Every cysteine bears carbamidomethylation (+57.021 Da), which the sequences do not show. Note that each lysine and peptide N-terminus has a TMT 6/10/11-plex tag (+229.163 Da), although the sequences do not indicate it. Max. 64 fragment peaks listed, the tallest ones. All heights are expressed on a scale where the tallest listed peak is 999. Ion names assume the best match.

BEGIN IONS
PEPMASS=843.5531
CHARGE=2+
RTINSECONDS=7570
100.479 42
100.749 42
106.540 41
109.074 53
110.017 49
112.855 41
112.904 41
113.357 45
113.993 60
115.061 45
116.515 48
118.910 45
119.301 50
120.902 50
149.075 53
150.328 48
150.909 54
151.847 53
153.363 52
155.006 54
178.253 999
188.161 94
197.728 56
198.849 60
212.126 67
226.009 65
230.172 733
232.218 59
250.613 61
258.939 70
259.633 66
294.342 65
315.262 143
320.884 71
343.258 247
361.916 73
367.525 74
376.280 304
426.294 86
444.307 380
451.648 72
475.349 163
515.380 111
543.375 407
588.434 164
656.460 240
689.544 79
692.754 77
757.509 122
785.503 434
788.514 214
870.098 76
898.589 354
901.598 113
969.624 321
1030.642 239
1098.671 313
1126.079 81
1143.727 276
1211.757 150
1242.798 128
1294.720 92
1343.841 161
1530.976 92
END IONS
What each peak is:
230.17: intact tag
315.26: a1
343.26: b1
376.28: y1
426.29: b2-H2O
444.31: b2
475.35: y2
515.38: a3
543.38: b3
588.43: y3
656.46: b4
757.51: a5
785.50: b5
788.51: y5
898.59: b6
901.60: y6
969.62: b7
1030.64: y7
1098.67: b8
1143.73: y8
1211.76: b9
1242.80: y9
1343.84: y10
Candidate peptides:
  LTVLELAELVK [99%]
Mods: only the fixed ones
Chemical formula: C73[13C]8H142N14[15N]2O21
Calculated mass: 1685.0745 Da
Mass error: +10.2 ppm
Share of listed intensity explained: 63%
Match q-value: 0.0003
Protein match: Large ribosomal subunit protein bL12 (rplL, B8G1V3)

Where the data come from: The sample derives from Desulfitobacterium hafniense DCB-2. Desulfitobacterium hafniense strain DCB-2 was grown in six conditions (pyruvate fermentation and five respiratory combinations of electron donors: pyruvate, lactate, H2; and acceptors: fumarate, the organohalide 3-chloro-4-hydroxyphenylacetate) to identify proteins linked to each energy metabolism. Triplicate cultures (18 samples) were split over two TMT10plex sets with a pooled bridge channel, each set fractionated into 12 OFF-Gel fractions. Recorded for this sample: strain: DCB-2; material: cells; extract: OFF-Gel peptide fraction; fraction: 02. The proteins were cleaved with trypsin. Tandem mass spectra were obtained on Orbitrap Fusion Lumos by means of HCD fragmentation.